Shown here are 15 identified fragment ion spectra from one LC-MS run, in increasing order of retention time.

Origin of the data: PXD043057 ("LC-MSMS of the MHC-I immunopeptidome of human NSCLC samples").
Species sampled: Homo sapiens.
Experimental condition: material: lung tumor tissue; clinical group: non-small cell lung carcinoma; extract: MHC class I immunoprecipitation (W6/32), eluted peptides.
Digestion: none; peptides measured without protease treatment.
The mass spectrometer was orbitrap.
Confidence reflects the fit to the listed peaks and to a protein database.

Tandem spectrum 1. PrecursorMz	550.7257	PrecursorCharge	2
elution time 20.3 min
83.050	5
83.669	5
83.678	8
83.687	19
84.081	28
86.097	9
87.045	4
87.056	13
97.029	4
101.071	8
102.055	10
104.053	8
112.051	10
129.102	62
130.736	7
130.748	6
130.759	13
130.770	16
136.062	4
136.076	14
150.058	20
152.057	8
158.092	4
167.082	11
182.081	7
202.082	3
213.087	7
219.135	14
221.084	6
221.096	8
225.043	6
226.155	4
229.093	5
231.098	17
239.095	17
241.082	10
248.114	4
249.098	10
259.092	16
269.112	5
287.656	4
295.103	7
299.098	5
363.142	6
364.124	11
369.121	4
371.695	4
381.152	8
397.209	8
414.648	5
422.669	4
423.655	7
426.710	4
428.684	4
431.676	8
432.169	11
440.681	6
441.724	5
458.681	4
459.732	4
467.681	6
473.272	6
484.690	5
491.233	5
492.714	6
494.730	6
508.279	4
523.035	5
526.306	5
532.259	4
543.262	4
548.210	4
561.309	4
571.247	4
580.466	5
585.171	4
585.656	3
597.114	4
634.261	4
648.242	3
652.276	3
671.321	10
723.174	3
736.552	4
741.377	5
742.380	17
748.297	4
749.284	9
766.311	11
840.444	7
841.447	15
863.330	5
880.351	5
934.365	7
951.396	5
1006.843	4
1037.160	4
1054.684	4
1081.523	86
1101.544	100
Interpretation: QHDPSSNNAM
Estimated confidence: 99%
Explained peaks: [(150.06, "y1"), (87.06, "immonium N"), (432.17, "b8-NH3^2"), (766.31, "b7"), (364.12, "b3-NH3"), (249.10, "b2-NH3"), (749.28, "b7-NH3"), (104.05, "immonium M"), (431.68, "b8-H2O^2"), (381.15, "b3"), (101.07, "a1"), (221.10, "y2"), (934.37, "b9-NH3"), (440.68, "b8^2"), (363.14, "b3-H2O"), (863.33, "b8-NH3"), (951.40, "b9"), (880.35, "b8"), (748.30, "b7-H2O"), (548.21, "b5-NH3"), (634.26, "b6-H2O"), (248.11, "b2-H2O")]

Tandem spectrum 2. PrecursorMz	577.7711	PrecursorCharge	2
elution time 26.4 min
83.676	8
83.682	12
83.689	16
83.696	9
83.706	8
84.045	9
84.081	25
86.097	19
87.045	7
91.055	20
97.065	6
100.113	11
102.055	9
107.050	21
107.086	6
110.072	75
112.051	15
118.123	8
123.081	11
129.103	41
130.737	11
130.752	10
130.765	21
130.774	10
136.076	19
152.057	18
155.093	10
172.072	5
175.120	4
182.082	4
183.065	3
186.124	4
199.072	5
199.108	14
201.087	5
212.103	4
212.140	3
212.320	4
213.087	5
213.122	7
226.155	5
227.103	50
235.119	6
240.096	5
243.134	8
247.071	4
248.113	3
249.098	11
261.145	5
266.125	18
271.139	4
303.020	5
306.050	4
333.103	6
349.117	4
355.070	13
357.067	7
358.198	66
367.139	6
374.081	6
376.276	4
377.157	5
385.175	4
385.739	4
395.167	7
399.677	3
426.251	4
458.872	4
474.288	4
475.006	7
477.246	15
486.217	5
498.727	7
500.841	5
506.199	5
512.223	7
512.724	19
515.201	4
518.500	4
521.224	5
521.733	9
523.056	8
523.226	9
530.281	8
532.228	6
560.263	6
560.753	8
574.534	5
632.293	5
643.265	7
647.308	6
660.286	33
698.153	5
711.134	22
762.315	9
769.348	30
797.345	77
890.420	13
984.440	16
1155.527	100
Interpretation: HQEQHHPEL
Estimated confidence: 99%
Explained peaks: [(797.35, "b6"), (110.07, "immonium H"), (358.20, "y3"), (660.29, "b5"), (769.35, "a6"), (86.10, "immonium L/I"), (266.13, "b2"), (477.25, "y4-H2O"), (249.10, "b2-NH3"), (102.06, "immonium E"), (523.23, "b4"), (84.05, "immonium E-H2O"), (243.13, "y2-H2O"), (643.27, "b5-NH3"), (512.22, "b8^2"), (395.17, "b3"), (532.23, "internal-EQHH"), (632.29, "a5"), (377.16, "b3-H2O"), (506.20, "b4-NH3"), (261.15, "y2"), (248.11, "b2-H2O")]

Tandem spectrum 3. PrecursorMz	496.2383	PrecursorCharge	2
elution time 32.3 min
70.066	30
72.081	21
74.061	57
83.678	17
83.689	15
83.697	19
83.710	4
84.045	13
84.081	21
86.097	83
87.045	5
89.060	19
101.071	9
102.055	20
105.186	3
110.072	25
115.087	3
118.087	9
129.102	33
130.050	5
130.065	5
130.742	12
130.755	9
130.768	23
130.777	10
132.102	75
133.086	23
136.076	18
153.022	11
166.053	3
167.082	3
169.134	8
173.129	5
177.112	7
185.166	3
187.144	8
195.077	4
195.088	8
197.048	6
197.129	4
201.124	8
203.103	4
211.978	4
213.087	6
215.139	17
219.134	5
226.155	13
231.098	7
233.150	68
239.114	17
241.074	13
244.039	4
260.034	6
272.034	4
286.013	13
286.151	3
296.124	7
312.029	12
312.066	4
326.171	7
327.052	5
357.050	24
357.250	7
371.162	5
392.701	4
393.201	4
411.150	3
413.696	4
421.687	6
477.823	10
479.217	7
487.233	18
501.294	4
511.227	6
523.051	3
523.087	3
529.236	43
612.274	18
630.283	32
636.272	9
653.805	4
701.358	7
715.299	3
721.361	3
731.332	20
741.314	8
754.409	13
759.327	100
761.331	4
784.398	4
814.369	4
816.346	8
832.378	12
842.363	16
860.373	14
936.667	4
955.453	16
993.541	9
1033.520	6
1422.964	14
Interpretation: ERAGDTETL
Estimated confidence: 99%
Explained peaks: [(759.33, "b7"), (86.10, "immonium L/I"), (132.10, "y1"), (233.15, "y2"), (74.06, "immonium T"), (529.24, "b5"), (630.28, "b6"), (102.06, "a1"), (731.33, "a7"), (487.23, "precursor-H2O^2"), (612.27, "b6-H2O"), (215.14, "y2-H2O"), (842.36, "b8-H2O"), (860.37, "b8"), (84.05, "immonium E-H2O"), (832.38, "a8"), (741.31, "b7-H2O"), (511.23, "b5-H2O"), (421.69, "b8-H2O^2"), (371.16, "b7-H2O^2"), (286.15, "b2")]

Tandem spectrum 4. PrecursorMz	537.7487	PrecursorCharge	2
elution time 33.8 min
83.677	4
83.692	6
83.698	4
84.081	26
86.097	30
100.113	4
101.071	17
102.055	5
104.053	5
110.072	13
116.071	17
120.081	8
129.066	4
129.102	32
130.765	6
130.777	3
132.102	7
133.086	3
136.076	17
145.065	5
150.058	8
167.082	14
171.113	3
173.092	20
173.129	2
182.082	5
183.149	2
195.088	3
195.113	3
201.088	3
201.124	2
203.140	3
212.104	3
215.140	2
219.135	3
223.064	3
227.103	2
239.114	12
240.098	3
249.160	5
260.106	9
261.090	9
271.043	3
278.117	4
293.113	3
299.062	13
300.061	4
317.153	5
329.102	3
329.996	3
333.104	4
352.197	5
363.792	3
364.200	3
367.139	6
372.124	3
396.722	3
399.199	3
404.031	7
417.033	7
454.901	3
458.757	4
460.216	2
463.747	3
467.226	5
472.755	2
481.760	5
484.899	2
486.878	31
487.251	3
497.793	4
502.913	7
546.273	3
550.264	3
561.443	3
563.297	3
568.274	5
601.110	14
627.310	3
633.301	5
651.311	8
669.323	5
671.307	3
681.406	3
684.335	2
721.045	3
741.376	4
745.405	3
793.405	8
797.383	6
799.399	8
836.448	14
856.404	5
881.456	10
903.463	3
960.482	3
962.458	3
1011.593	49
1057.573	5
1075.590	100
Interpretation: THLDTTQQM
Estimated confidence: 99%
Explained peaks: [(86.10, "immonium L/I"), (101.07, "immonium Q"), (110.07, "immonium H"), (239.11, "b2"), (261.09, "y2-NH3"), (260.11, "y2-H2O"), (651.31, "b6-H2O"), (150.06, "y1"), (797.38, "b7"), (568.27, "b5"), (104.05, "immonium M"), (352.20, "b3"), (467.23, "b4"), (669.32, "b6"), (278.12, "y2"), (550.26, "b5-H2O"), (399.20, "b7^2")]

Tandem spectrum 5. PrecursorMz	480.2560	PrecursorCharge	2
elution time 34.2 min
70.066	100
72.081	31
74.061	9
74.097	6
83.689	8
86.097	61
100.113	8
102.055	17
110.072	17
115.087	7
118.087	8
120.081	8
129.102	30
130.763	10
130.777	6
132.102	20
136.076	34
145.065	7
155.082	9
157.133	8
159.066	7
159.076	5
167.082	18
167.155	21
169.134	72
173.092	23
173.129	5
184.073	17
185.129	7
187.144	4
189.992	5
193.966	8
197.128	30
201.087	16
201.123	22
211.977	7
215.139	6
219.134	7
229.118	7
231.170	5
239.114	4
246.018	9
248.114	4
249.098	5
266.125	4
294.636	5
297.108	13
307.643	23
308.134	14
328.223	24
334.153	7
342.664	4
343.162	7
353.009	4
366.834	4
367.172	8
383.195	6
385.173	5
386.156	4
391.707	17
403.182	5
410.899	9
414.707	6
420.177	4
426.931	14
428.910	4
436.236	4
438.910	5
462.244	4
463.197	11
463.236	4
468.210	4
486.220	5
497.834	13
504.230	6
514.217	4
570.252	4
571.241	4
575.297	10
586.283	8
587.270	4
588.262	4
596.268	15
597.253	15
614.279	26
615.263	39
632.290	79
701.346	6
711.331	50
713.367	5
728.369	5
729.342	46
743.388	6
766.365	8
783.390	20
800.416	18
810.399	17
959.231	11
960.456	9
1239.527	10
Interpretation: QHHTQPVL
Estimated confidence: 99%
Explained peaks: [(70.07, "immonium P"), (632.29, "b5"), (169.13, "internal-PV-CO"), (86.10, "immonium L/I"), (711.33, "b6-H2O"), (729.34, "b6"), (615.26, "b5-NH3"), (72.08, "immonium V"), (197.13, "internal-PV"), (614.28, "b5-H2O"), (328.22, "y3"), (307.64, "b5-H2O^2"), (132.10, "y1"), (810.40, "b7-H2O"), (110.07, "immonium H"), (308.13, "b5-NH3^2"), (74.06, "immonium T"), (367.17, "internal-HTQ"), (701.35, "a6"), (504.23, "b4"), (414.71, "b7^2"), (385.17, "b3-H2O"), (231.17, "y2"), (486.22, "b4-H2O"), (249.10, "b2-NH3"), (403.18, "b3"), (239.11, "internal-HT"), (386.16, "b3-NH3"), (248.11, "b2-H2O"), (266.13, "b2")]

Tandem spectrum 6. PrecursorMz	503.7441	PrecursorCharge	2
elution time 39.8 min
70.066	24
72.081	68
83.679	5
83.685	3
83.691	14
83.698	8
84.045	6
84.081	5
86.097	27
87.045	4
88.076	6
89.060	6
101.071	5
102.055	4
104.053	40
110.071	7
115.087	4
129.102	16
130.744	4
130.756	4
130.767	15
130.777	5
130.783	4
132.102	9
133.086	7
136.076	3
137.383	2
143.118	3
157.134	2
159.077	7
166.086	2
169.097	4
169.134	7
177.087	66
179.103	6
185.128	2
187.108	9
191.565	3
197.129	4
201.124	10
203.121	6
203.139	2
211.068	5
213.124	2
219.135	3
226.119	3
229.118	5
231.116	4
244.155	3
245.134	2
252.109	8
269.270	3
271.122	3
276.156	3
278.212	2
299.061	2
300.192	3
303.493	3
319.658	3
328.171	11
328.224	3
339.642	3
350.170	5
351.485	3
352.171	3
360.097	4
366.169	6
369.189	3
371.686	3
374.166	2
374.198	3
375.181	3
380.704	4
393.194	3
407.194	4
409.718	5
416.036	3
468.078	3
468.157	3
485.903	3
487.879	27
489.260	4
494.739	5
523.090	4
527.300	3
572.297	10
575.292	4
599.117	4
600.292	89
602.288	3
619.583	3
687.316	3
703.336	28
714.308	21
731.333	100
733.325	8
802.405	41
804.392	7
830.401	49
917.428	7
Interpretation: MRSPQMVSA
Estimated confidence: 99%
Explained peaks: [(731.33, "b6"), (600.29, "b5"), (72.08, "immonium V"), (177.09, "y2"), (830.40, "b7"), (802.41, "a7"), (104.05, "immonium M"), (703.34, "a6"), (70.07, "immonium P"), (714.31, "b6-NH3"), (572.30, "a5"), (187.11, "internal-VS"), (159.08, "y2-H2O"), (917.43, "b8"), (203.12, "internal-MV-CO"), (366.17, "b6^2"), (84.05, "immonium Q-NH3"), (494.74, "precursor-H2O^2"), (101.07, "immonium Q"), (169.10, "internal-VS-H2O"), (407.19, "y4"), (231.12, "internal-MV"), (276.16, "y3"), (226.12, "internal-PQ"), (375.18, "b3"), (271.12, "b2-NH3")]

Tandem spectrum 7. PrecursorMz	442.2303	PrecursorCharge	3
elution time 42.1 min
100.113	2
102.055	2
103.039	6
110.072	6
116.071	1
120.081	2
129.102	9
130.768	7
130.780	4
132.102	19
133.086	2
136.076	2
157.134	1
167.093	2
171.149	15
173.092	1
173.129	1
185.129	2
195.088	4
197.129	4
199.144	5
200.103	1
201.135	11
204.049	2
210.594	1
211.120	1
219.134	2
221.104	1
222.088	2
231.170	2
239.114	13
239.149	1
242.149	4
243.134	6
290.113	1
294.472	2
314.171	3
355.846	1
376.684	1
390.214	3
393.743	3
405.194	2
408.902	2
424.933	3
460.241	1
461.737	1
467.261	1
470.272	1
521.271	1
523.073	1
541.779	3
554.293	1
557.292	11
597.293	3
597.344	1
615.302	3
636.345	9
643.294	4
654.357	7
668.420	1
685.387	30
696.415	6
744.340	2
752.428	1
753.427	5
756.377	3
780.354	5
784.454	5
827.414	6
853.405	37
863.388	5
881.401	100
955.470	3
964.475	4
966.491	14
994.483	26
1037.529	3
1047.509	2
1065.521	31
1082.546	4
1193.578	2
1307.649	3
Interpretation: THYDRAHIAQL
Estimated confidence: 99%
Explained peaks: [(881.40, "b7"), (853.41, "a7"), (1065.52, "b9"), (994.48, "b8"), (132.10, "y1"), (966.49, "a8"), (239.11, "b2"), (243.13, "y2-NH3"), (110.07, "immonium H"), (863.39, "b7-H2O"), (242.15, "y2-H2O"), (597.29, "b10^2"), (1037.53, "a9"), (314.17, "y3-NH3"), (1193.58, "b10"), (136.08, "immonium Y"), (744.34, "b6"), (185.13, "internal-IA"), (1047.51, "b9-H2O"), (211.12, "a2"), (200.10, "internal-AQ"), (221.10, "b2-H2O"), (157.13, "internal-IA-CO")]
Probable co-eluting peptide: VVKPPGSSL (2+, m/z 442.27): b2 199.14, y2 219.13, y5 460.24, y6 557.29, y7 685.39, b8 752.43, y8 784.45

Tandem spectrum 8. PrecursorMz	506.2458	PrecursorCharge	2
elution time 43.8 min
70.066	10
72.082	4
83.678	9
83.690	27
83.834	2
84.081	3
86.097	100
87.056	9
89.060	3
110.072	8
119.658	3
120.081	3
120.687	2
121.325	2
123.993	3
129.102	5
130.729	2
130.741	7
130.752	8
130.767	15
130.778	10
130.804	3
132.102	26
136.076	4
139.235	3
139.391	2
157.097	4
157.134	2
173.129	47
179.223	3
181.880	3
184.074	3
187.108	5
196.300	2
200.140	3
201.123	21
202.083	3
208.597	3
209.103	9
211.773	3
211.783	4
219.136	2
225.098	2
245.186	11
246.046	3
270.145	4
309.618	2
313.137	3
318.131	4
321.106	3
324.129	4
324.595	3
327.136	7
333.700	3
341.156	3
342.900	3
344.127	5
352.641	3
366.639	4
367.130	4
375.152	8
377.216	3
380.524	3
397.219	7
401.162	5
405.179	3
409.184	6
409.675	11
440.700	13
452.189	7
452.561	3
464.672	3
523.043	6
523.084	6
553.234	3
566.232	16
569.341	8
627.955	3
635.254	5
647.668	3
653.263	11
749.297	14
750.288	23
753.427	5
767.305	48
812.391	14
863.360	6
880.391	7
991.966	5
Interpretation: AHDQNSNLL
Estimated confidence: 99%
Explained peaks: [(86.10, "immonium L/I"), (767.31, "b7"), (132.10, "y1"), (566.23, "b5"), (749.30, "b7-H2O"), (440.70, "b8^2"), (245.19, "y2"), (653.26, "b6"), (87.06, "immonium N"), (209.10, "b2"), (110.07, "immonium H"), (375.15, "b7-H2O^2"), (452.19, "b4"), (327.14, "b6^2"), (880.39, "b8"), (863.36, "b8-NH3"), (635.25, "b6-H2O"), (318.13, "b6-H2O^2"), (324.13, "b3"), (202.08, "internal-NS"), (184.07, "internal-NS-H2O")]

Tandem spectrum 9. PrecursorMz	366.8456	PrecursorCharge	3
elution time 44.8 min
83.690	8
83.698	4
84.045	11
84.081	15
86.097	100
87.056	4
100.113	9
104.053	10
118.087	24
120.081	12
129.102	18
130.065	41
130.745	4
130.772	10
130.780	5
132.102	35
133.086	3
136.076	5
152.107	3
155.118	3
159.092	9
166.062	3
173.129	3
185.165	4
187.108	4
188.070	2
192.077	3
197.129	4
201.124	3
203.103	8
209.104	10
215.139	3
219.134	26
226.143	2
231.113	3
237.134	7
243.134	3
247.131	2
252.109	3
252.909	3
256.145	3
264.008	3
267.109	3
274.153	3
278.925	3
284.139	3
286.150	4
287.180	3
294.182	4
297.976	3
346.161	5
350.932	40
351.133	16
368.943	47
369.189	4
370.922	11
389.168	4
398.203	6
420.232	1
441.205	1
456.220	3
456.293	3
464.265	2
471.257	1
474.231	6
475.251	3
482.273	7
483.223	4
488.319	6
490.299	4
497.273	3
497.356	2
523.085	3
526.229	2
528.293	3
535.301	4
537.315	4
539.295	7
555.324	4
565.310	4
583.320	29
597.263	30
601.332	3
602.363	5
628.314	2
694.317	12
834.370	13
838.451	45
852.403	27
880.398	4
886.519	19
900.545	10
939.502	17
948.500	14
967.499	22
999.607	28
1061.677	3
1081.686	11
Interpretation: AHHHNPWTV
Estimated confidence: 90%
Explained peaks: [(597.26, "b5"), (852.40, "a7"), (219.13, "y2"), (118.09, "y1"), (694.32, "b6"), (209.10, "b2"), (159.09, "immonium W"), (346.16, "b3"), (880.40, "b7"), (87.06, "immonium N"), (483.22, "b4"), (201.12, "y2-H2O")]

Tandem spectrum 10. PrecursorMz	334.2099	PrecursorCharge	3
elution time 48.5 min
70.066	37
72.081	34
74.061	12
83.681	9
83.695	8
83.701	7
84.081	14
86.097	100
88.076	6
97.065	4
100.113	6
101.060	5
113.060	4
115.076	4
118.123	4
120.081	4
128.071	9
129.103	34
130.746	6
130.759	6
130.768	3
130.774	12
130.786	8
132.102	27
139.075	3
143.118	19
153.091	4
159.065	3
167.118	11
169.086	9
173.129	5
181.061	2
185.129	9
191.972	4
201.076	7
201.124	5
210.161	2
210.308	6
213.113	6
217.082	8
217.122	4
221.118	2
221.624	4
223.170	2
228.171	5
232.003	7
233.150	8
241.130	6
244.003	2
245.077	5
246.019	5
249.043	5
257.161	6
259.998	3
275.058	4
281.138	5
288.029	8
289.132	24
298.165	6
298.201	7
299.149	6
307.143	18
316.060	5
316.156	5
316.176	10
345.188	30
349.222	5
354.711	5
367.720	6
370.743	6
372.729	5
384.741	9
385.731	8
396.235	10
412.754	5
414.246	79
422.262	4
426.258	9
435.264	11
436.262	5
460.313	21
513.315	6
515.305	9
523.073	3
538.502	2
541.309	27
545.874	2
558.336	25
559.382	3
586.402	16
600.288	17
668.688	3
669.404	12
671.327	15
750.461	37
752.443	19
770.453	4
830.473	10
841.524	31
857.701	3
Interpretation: TRSPVKVTL
Estimated confidence: 99%
Explained peaks: [(86.10, "immonium L/I"), (70.07, "immonium P"), (750.46, "b7-H2O"), (72.08, "immonium V"), (345.19, "b3"), (541.31, "b5"), (132.10, "y1"), (460.31, "y4"), (84.08, "immonium K-NH3"), (669.40, "b6"), (74.06, "a1"), (435.26, "b8^2"), (384.74, "b7^2"), (426.26, "b8-H2O^2"), (233.15, "y2"), (241.13, "b2-NH3"), (513.32, "a5"), (213.11, "b4-NH3^2"), (221.62, "b4^2"), (559.38, "y5")]

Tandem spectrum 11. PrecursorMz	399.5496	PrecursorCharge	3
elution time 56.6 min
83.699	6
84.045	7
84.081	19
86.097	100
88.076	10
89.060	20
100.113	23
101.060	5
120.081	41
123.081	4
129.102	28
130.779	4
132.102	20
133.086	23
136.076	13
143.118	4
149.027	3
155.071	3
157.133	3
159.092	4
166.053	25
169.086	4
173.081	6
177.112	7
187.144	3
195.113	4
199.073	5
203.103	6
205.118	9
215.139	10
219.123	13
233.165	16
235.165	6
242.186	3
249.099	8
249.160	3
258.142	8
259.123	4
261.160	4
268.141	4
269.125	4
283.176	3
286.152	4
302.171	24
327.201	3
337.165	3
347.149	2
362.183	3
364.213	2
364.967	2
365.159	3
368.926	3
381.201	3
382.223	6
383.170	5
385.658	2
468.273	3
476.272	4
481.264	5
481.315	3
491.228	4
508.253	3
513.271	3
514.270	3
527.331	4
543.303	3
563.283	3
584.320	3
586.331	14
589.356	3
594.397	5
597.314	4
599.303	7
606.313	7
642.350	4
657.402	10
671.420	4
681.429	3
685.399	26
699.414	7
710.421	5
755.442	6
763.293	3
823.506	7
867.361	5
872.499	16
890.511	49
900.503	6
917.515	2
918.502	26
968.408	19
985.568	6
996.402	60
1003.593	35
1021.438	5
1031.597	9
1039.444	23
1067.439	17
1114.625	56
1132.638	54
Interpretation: ERIKDYLLM[Oxidation]
Estimated confidence: 95%
Explained peaks: [(86.10, "immonium L/I"), (890.51, "a7"), (1003.59, "a8"), (918.50, "b7"), (166.05, "y1"), (84.08, "immonium K-NH3"), (136.08, "immonium Y"), (215.14, "y2-CH4SO"), (1031.60, "b8"), (84.05, "immonium E-H2O"), (606.31, "y5-CH4SO"), (900.50, "b7-H2O"), (286.15, "b2"), (642.35, "b5"), (527.33, "b4"), (269.13, "b2-NH3"), (268.14, "b2-H2O")]

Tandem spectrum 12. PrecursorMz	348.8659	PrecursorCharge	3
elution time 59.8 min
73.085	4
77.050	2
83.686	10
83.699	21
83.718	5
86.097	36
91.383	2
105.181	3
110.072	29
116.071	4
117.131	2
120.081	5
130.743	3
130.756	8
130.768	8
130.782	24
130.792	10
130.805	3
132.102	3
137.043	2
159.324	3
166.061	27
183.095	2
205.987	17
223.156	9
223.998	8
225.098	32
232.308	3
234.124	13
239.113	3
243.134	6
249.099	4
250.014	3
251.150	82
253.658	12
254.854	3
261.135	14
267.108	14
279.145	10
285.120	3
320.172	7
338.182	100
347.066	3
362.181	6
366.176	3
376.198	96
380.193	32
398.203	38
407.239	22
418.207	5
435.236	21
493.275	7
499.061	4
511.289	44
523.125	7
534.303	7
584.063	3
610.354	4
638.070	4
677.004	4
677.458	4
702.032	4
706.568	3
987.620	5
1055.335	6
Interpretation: SHLPVIHEL
Estimated confidence: 99%
Explained peaks: [(338.18, "b3"), (251.15, "internal-HL"), (511.29, "y4"), (398.20, "y3"), (86.10, "immonium L/I"), (380.19, "y3-H2O"), (225.10, "b2"), (110.07, "immonium H"), (407.24, "a4"), (435.24, "b4"), (267.11, "internal-HE"), (223.16, "internal-HL-CO"), (534.30, "b5"), (493.28, "y4-H2O"), (320.17, "b3-H2O"), (243.13, "y2-H2O"), (610.35, "y5"), (249.10, "internal-HE-H2O"), (239.11, "internal-HE-CO"), (132.10, "y1")]

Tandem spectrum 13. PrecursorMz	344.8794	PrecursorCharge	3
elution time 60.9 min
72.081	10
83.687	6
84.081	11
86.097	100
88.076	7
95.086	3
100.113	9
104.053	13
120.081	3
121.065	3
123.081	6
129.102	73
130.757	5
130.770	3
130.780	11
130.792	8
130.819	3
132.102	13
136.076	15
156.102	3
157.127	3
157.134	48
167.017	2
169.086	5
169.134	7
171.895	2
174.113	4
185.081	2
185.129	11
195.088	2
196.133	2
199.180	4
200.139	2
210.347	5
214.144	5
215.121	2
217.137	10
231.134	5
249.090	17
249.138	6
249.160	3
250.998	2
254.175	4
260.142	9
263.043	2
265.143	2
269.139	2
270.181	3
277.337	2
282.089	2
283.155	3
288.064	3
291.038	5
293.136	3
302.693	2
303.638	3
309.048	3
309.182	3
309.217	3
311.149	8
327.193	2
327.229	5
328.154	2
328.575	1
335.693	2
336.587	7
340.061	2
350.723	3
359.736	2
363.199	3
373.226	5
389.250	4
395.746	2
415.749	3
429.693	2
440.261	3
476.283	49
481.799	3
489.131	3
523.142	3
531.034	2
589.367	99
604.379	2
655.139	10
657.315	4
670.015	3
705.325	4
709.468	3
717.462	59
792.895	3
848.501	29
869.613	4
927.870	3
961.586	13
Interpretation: ALMKLSTRL
Estimated confidence: 99%
Explained peaks: [(86.10, "immonium L/I"), (589.37, "y5"), (717.46, "y6"), (476.28, "y4"), (157.13, "a2"), (848.50, "y7"), (104.05, "immonium M"), (961.59, "y8"), (132.10, "y1"), (185.13, "b2"), (84.08, "immonium K-NH3"), (260.14, "internal-MK"), (373.23, "internal-LMK"), (389.25, "y3"), (350.72, "y6-NH3^2"), (415.75, "y7-H2O^2")]

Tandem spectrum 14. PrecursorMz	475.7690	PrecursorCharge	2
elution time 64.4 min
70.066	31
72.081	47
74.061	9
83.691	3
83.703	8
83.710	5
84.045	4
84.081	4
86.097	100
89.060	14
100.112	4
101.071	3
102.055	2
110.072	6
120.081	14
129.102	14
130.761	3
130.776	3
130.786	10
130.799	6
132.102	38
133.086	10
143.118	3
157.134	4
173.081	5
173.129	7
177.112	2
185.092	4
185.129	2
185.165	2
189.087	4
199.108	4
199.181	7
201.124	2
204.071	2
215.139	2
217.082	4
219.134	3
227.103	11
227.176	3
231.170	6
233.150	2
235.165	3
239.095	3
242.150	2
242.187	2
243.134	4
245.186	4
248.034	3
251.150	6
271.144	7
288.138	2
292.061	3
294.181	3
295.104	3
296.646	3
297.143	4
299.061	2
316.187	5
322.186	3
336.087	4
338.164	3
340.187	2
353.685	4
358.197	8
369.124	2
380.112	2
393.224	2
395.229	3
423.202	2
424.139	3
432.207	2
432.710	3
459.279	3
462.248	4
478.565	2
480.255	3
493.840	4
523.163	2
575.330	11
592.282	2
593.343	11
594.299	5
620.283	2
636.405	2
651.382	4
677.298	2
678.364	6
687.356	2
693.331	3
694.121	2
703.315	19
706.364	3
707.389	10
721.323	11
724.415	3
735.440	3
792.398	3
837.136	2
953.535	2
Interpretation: LHAASIPEL
Estimated confidence: 99%
Explained peaks: [(86.10, "immonium L/I"), (132.10, "y1"), (70.07, "immonium P"), (593.34, "b6"), (575.33, "b6-H2O"), (358.20, "y3"), (251.15, "b2"), (110.07, "immonium H"), (462.25, "b5-H2O"), (84.05, "immonium E-H2O"), (243.13, "y2-H2O"), (480.26, "b5"), (322.19, "b3"), (340.19, "y3-H2O"), (102.06, "immonium E"), (393.22, "b4")]

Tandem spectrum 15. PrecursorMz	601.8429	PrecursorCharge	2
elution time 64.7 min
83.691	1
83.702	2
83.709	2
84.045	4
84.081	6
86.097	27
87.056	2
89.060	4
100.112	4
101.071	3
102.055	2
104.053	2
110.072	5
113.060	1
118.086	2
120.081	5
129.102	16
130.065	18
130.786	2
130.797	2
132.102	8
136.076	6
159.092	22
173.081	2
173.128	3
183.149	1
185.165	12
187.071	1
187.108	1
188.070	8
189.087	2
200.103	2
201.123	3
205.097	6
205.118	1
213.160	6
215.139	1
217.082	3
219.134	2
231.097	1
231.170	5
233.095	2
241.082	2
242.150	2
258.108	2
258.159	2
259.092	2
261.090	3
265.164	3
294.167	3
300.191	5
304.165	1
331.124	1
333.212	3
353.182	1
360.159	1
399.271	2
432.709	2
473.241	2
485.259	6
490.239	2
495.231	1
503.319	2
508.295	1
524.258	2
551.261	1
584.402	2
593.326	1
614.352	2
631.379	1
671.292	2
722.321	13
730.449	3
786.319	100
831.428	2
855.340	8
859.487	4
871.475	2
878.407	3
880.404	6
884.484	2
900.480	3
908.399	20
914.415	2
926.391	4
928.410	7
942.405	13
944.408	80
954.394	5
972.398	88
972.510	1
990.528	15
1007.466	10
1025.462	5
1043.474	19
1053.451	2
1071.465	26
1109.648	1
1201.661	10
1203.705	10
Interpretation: VIMEVQGLKSV
Estimated confidence: 90%
Explained peaks: [(86.10, "immonium L/I"), (990.53, "y9"), (185.17, "a2"), (213.16, "b2"), (84.08, "immonium K-NH3"), (84.05, "immonium E-H2O"), (859.49, "y8"), (730.45, "y7"), (101.07, "immonium Q"), (333.21, "y3"), (102.06, "immonium E"), (118.09, "y1"), (614.35, "y6-NH3"), (104.05, "immonium M"), (503.32, "y5"), (473.24, "b4"), (187.11, "y2-H2O"), (593.33, "precursor-NH3^2"), (205.12, "y2"), (631.38, "y6"), (972.51, "y9-H2O")]
Probable co-eluting peptide: HRTEM[Oxidation]DWVL (2+, m/z 601.79): y1 132.10, y2 231.17, b2 294.17, b4 524.26, b5 671.29, b6 786.32, b7 972.40, b8 1071.47